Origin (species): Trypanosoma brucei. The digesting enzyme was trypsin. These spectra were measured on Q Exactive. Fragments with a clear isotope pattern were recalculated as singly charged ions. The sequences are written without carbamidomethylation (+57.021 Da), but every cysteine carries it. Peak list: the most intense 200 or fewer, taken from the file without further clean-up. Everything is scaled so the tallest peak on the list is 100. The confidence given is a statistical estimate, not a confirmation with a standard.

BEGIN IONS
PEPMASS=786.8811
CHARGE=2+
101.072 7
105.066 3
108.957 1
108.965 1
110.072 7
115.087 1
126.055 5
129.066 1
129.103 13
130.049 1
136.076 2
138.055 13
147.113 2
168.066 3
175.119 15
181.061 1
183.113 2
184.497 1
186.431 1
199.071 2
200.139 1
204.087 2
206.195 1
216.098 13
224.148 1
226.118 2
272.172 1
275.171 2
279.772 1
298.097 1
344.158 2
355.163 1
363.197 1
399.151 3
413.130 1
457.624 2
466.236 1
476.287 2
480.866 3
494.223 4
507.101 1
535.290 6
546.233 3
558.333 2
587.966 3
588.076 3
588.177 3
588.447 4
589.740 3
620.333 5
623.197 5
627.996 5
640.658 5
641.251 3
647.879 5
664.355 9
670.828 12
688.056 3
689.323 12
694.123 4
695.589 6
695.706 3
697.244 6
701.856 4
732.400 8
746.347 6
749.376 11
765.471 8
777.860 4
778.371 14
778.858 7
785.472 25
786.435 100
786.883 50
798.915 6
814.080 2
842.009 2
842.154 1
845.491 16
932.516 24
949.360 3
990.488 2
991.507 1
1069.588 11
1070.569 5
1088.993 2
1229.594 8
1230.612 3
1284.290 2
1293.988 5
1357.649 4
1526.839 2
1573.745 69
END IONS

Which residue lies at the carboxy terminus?
Arginine, symbol R.

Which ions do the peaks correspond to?
| m/z | ion |
|---|---|
| 101.072 | imm. Q |
| 110.072 | imm. H |
| 175.119 | y1 |
| 199.071 | b2-NH3 |
| 216.098 | b2 |
| 344.158 | b3 |
| 476.287 | y4 |
| 535.290 | y9++ |
| 641.251 | b5 |
| 670.828 | y11-NH3++ |
| 732.400 | y6 |
| 778.371 | prec-NH3++ |
| 786.883 | prec++ |
| 845.491 | y7 |
| 932.516 | y8 |
| 1069.588 | y9 |
| 1229.594 | y10 |
| 1357.649 | y11 |

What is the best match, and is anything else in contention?
SQQCHSLQQSLTR - high, 99%